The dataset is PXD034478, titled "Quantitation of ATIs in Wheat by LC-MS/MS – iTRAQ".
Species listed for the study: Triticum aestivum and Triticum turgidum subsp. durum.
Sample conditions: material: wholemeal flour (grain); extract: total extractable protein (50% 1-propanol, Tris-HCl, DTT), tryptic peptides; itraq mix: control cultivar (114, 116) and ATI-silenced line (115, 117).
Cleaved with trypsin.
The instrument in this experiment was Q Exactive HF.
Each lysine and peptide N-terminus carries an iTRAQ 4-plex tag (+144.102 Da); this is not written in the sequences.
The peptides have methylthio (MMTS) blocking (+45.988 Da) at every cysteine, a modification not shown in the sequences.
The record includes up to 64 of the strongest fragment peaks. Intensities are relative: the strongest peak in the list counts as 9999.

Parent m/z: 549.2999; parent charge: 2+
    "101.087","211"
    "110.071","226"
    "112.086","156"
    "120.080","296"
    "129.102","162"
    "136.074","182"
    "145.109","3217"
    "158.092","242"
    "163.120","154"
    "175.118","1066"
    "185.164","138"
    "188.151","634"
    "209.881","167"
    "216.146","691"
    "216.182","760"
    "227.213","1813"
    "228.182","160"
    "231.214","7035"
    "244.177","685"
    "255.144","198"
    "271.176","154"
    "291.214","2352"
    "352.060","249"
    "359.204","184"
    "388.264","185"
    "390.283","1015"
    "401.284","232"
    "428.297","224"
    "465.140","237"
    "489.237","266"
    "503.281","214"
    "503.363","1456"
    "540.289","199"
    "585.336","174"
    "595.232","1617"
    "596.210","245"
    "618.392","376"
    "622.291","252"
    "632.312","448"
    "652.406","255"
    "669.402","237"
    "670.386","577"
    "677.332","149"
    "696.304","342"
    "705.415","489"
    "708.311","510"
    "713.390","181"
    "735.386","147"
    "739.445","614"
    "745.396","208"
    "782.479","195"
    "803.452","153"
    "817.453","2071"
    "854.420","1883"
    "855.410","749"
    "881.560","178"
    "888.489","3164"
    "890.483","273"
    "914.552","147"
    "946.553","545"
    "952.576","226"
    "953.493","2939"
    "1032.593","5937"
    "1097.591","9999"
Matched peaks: 1097.591 prec, 145.109 cleaved tag, 291.214 y1, 854.420 y6, 595.232 b4, 503.363 y3, 390.283 y2, 216.182 a1, 244.177 b1, 708.311 b5, 705.415 y5, 618.392 y4, 540.289 prec-H2O++
Best candidate: VCSDLVK, probability 0.99
Molecular formula: C41[13C]6H84N10[15N]2O13S2 | Precursor error: -1.1 ppm | Bond coverage: 6 of 6